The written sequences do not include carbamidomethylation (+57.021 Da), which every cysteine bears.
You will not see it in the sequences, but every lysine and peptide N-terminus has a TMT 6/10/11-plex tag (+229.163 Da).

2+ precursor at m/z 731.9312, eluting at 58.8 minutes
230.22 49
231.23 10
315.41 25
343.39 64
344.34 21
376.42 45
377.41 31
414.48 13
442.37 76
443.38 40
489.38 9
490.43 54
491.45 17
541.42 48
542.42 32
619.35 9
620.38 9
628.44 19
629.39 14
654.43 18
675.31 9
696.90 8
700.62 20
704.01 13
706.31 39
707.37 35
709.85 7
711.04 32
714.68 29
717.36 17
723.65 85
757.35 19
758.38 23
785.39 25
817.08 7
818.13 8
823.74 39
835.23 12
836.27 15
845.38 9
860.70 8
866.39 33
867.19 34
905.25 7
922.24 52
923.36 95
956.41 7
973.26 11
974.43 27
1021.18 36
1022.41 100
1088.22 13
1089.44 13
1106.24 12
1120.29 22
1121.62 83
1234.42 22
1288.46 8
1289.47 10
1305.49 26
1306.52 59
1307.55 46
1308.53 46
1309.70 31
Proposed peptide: LVVSESENK (very strong)
Modifications: only the fixed ones
Molecular formula: C58[13C]8H113N13[15N]2O21
Share of listed intensity explained: 27%
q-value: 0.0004
Source protein: FRAS1-related extracellular matrix protein 2 (FREM2, Q5SZK8)
Organism: Homo sapiens
Precursor neutral mass: 1461.848 Da
What each peak is: 442.37 (b2+) | 343.39 (b1+) | 490.43 (y2+) | 922.24 (y6+) | 541.42 (b3+) | 376.42 (y1+) | 706.31 (y4+) | 315.41 (a1+) | 757.35 (b5+) | 628.44 (b4+) | 491.45 (y2+ isotope) | 414.48 (a2+) | 835.23 (y5+) | 619.35 (y3+) | 956.41 (b7-NH3+) | 905.25 (y6-NH3+)

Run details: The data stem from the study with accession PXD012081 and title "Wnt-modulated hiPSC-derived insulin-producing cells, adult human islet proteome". The sample was taken from Homo sapiens. Sample conditions: run type: fraction series; material: hiPSC-derived pancreatic endocrine cells and adult pancreatic islets (mixed in TMT pool); extract: basic pH reversed-phase peptide fraction. The protease here was trypsin. These are CID spectra acquired on Orbitrap Fusion. Fragment tolerance: 0.5 m/z.